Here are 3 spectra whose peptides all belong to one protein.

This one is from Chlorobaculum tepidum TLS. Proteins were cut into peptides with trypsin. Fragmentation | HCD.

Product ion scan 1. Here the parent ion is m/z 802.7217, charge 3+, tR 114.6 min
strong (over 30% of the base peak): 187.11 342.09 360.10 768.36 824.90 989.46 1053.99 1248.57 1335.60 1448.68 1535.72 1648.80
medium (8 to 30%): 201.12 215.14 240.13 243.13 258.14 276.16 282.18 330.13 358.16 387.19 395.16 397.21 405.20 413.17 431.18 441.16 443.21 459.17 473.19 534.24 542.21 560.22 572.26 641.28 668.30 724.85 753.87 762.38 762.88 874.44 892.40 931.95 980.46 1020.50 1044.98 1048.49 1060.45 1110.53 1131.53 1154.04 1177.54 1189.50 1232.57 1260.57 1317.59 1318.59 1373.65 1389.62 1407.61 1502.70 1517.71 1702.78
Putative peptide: VSIEDDVISISAERTQEEEEK
Match confidence: 0.99
Lower-ranked matches: nothing close
Peak annotations: b2 at 187.11 | internal SI at 201.12 | internal IE-CO at 215.14 | internal IE at 243.13 | y2-H2O at 258.14 | y2 at 276.16 | b3-H2O at 282.18 | internal DDV at 330.13 | internal EDD-H2O at 342.09 | internal IED at 358.16 | internal EDD at 360.10 | y3-H2O at 387.19 | y3 at 405.20 | internal DDVI at 443.21 | internal EDDV at 459.17 | internal IEDD at 473.19 | y4 at 534.24 | b6-H2O at 641.28 | y11(2+) at 668.30 | y12(2+) at 724.85 | y13(2+) at 768.36 | y14(2+) at 824.90 | y15(2+) at 874.44 | y16(2+) at 931.95 | y17-H2O(2+) at 980.46 | y17(2+) at 989.46 | y18-H2O(2+) at 1044.98 | y8 at 1048.49 | y18(2+) at 1053.99 | y19(2+) at 1110.53 | y20(2+) at 1154.04 | y9 at 1177.54 | y10 at 1248.57 | y11-H2O at 1317.59 | y11-H2O isotope at 1318.59 | y11 at 1335.60 | y12 at 1448.68 | y13-H2O at 1517.71 | y13 at 1535.72 | y14 at 1648.80

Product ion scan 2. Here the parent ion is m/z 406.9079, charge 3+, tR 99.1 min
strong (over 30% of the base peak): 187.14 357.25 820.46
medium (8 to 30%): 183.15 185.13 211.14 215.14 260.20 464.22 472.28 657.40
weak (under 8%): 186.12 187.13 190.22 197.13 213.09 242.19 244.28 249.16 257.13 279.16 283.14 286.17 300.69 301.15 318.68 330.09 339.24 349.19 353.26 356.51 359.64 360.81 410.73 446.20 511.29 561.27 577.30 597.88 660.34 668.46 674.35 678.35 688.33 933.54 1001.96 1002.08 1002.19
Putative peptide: ALTLYGKDPLK
Match confidence: 0.99
Lower-ranked matches: nothing close
Peak annotations: b2 at 185.13 | y2-H2O at 242.19 | y2 at 260.20 | b3 at 286.17 | y5(2+) at 300.69 | internal GKD at 301.15 | y3-H2O at 339.24 | internal YGK at 349.19 | y3 at 357.25 | y7(2+) at 410.73 | internal YGKD at 464.22 | y4 at 472.28 | y6 at 657.40 | y7 at 820.46 | y8 at 933.54

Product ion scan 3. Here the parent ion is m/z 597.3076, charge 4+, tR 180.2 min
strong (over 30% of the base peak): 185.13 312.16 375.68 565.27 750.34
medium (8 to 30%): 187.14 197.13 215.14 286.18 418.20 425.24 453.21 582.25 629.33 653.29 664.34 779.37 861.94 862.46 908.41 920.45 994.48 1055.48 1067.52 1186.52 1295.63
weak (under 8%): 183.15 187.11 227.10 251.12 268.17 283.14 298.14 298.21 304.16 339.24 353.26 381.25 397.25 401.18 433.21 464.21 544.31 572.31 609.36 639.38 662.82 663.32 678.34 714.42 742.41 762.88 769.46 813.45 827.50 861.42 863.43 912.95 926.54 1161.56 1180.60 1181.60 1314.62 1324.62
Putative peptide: ALTLYGKDPLKMFEDVFNER
Match confidence: 0.99
Lower-ranked matches: nothing close
Peak annotations: b2 at 185.13 | b3-H2O at 268.17 | y4(2+) at 283.14 | b3 at 286.18 | y2 at 304.16 | internal PLK at 339.24 | b4-H2O at 381.25 | y3-NH3 at 401.18 | y3 at 418.20 | internal YGKD at 464.21 | b5-H2O at 544.31 | y4 at 565.27 | y16(3+) at 663.32 | y5 at 664.34 | y12(2+) at 762.88 | y6 at 779.37 | b15(2+) at 861.94 | y7 at 908.41 | y15(2+) at 912.95 | y16(2+) at 994.48 | y8 at 1055.48 | y9 at 1186.52 | y10 at 1314.62

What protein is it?
Heat shock protein, Hsp20 family (CT1970, Q8KB28).

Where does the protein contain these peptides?
ALTLYGKDPLK (2-12), ALTLYGKDPLKMFEDVFNER (2-21), VSIEDDVISISAERTQEEEEK (64-84).

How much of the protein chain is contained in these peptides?
Coverage: 41 of 142 residues, 29%.